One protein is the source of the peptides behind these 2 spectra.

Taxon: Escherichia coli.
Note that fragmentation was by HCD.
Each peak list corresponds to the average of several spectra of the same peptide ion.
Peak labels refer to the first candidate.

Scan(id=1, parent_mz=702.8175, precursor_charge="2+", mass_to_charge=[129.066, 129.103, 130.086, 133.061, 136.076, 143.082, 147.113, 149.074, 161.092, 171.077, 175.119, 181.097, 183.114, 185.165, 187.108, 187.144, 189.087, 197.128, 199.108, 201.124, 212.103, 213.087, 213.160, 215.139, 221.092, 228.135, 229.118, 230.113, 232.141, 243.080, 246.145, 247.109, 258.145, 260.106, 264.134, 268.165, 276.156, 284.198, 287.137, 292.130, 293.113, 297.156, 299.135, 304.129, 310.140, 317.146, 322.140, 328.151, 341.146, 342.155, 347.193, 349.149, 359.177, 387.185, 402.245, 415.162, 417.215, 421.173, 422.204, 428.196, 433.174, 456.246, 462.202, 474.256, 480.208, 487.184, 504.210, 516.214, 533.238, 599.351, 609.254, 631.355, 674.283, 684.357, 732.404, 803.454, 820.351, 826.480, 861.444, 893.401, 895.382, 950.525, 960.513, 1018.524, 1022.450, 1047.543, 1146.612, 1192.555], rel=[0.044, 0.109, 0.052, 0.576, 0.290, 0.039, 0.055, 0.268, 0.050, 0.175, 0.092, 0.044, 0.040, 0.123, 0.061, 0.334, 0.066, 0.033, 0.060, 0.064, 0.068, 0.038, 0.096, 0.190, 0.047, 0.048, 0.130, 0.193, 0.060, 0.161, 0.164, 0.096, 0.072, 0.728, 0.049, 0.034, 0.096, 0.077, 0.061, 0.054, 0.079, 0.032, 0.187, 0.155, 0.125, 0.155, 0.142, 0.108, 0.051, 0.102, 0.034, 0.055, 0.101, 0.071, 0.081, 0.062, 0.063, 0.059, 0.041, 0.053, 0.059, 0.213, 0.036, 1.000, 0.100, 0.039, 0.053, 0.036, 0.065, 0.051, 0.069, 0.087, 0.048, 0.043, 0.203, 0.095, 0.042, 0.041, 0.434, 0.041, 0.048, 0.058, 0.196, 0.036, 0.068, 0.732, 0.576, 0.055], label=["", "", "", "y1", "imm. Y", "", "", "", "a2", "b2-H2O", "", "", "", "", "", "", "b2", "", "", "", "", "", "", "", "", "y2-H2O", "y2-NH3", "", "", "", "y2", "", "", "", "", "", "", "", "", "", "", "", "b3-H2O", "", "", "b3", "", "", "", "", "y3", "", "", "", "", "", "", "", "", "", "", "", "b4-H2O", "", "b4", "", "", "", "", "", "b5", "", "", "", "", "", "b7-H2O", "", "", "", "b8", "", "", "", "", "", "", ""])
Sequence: STQYETQGYTIN (high, 99%)

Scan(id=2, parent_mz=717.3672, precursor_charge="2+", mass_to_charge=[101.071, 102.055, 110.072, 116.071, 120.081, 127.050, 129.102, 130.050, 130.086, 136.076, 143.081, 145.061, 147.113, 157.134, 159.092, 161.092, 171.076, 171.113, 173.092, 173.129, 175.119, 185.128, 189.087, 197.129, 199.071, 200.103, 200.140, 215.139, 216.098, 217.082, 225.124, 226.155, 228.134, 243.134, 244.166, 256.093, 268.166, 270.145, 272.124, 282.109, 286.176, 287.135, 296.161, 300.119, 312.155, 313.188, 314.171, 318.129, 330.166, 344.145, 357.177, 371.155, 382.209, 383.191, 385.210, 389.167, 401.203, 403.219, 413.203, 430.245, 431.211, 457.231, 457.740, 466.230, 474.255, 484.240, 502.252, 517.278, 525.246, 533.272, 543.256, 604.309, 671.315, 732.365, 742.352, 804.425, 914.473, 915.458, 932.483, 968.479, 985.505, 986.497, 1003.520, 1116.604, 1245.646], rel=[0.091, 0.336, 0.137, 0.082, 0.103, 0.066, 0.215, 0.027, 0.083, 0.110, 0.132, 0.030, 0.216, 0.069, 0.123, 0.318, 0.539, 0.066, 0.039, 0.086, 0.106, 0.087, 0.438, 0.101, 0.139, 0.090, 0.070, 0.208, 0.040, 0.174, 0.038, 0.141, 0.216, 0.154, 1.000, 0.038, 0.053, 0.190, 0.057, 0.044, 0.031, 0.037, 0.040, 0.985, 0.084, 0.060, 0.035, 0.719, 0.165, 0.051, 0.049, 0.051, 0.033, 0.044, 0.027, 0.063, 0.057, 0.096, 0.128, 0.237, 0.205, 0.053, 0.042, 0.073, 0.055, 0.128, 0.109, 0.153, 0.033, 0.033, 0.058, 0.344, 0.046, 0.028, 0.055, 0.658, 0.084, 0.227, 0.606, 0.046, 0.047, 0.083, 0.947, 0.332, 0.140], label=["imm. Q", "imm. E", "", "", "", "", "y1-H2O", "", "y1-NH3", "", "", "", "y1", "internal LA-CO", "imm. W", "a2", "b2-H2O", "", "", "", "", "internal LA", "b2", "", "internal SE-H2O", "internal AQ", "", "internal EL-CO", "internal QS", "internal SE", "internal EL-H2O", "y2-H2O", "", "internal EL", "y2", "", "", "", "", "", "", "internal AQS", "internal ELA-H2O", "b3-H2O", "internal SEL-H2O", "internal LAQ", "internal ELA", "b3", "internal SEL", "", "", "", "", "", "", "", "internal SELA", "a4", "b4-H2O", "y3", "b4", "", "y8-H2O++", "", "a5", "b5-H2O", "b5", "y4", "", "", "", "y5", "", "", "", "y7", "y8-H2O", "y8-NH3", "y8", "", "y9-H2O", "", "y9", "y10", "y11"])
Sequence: TSELAQSLSSWPK (high, 99%)

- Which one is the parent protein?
  Hydrogenase-1 large chain (hyaB, P0ACD8).

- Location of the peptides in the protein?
  STQYETQGYTIN (2-13), TSELAQSLSSWPK (145-157).

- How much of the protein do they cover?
  Residues covered: 25; residues in the protein: 597; coverage: 4%.